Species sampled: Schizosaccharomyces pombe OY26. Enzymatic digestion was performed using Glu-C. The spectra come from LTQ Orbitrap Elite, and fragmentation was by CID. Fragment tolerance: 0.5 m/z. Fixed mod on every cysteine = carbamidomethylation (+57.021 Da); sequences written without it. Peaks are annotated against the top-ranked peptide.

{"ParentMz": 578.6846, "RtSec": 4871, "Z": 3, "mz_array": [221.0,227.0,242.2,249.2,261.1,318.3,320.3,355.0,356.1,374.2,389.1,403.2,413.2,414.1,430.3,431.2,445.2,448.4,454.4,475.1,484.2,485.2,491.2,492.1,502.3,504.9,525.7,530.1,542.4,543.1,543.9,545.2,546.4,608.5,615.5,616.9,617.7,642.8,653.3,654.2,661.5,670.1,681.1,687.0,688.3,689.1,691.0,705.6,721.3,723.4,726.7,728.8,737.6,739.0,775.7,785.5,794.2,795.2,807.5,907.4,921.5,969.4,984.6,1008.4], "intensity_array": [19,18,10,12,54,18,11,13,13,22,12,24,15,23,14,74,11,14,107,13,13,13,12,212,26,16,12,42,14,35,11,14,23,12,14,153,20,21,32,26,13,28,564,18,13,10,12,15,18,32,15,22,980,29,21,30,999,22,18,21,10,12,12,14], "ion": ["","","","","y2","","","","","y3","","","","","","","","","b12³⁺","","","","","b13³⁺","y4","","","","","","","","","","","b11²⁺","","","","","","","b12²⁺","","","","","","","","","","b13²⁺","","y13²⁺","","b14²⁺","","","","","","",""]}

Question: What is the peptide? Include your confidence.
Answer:
* LARPVLAQNRIQLLE, probability 0.99

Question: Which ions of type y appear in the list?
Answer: y2, y3, y4 and y13.

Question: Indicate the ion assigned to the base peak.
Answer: The ion b14²⁺ accounts for m/z 794.2: the first 14 residues (LARPVLAQNRIQLL), charge 2+.

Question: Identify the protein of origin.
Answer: Probable clathrin heavy chain (chc1, Q10161), residues 433 to 447.

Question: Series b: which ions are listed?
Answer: b11, b12, b13 and b14.